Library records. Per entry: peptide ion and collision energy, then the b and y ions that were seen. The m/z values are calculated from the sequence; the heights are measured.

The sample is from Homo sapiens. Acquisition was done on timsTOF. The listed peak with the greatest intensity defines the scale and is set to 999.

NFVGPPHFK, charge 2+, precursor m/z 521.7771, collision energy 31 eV
(262.119, 730) (b2)
(294.181, 348) (y2)
(361.187, 492) (b3)
(418.208, 223) (b4)
(431.240, 458) (y3)
(515.261, 412) (b5)
(528.293, 450) (y4)
(612.314, 170) (b6)
(625.346, 538) (y5)
(682.367, 999) (y6)
(749.373, 291) (b7)
(781.436, 708) (y7)
(928.504, 121) (y8)

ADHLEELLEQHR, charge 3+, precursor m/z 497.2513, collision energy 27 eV
(312.178, 626) (y2)
(324.130, 693) (b3)
(437.214, 400) (b4)
(440.236, 559) (y3)
(566.257, 346) (b5)
(569.279, 999) (y4)
(583.812, 793) (y9^2)
(652.341, 599) (y10^2)
(658.318, 266) (b11^2)
(682.363, 346) (y5)
(695.299, 566) (b6)
(808.384, 526) (b7)
(921.468, 639) (b8)
(1050.510, 726) (b9)
(1053.532, 393) (y8)

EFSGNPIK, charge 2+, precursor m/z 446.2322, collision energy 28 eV
(260.197, 308) (y2)
(357.250, 314) (y3)
(471.293, 277) (y4)
(528.314, 451) (y5)
(535.215, 159) (b5)
(615.346, 999) (y6)
(762.414, 405) (y7)

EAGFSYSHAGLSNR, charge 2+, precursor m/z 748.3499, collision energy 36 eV
(376.194, 999) (y3)
(492.209, 368) (b5)
(546.299, 951) (y5)
(617.337, 240) (y6)
(841.427, 687) (y8)
(1004.491, 416) (y9)